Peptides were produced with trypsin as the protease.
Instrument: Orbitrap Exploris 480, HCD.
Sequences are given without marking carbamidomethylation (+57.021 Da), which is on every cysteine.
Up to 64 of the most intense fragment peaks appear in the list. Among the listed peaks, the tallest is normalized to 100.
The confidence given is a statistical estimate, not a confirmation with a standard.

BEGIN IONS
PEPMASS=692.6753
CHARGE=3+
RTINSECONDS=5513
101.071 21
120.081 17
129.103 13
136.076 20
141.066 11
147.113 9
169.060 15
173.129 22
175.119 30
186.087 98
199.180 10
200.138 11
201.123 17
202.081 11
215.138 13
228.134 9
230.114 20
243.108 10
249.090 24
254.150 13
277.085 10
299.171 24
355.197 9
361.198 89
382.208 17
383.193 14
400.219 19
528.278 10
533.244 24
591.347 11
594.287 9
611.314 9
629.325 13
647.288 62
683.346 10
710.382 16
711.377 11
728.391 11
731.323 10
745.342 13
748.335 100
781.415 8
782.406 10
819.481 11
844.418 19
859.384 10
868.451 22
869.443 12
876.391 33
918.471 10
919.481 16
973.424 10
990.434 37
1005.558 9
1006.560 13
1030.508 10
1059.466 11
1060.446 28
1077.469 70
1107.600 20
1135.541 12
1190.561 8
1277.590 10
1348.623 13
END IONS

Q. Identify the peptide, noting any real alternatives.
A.
* ANLTQTVASISNQTNGDWR, 99%

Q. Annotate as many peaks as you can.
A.
m/z 101.071: Imm-Q
m/z 169.060: b2-NH3
m/z 173.129: internal TV-CO
m/z 175.119: y1
m/z 186.087: b2
m/z 200.138: internal NL-CO
m/z 201.123: internal TV
m/z 202.081: internal SN
m/z 215.138: internal LT
m/z 228.134: internal NL
m/z 230.114: internal TQ
m/z 243.108: internal NQ
m/z 299.171: b3
m/z 361.198: y2
m/z 382.208: b4-H2O
m/z 383.193: b4-NH3
m/z 400.219: b4
m/z 528.278: b5
m/z 533.244: y4
m/z 611.314: b6-H2O
m/z 629.325: b6
m/z 647.288: y5
m/z 710.382: b7-H2O
m/z 728.391: b7
m/z 748.335: y6
m/z 781.415: b8-H2O
m/z 782.406: b8-NH3
m/z 868.451: b9-H2O
m/z 869.443: b9-NH3
m/z 876.391: y7
m/z 990.434: y8
m/z 1059.466: y9-H2O
m/z 1060.446: y9-NH3
m/z 1077.469: y9
m/z 1190.561: y10
m/z 1277.590: y11
m/z 1348.623: y12

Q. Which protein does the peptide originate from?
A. Galactosyl transferase (pssJ, Q1MD41, Rhizobium johnstonii), residues 24 to 42 (not unique: other genes encoding it, 12).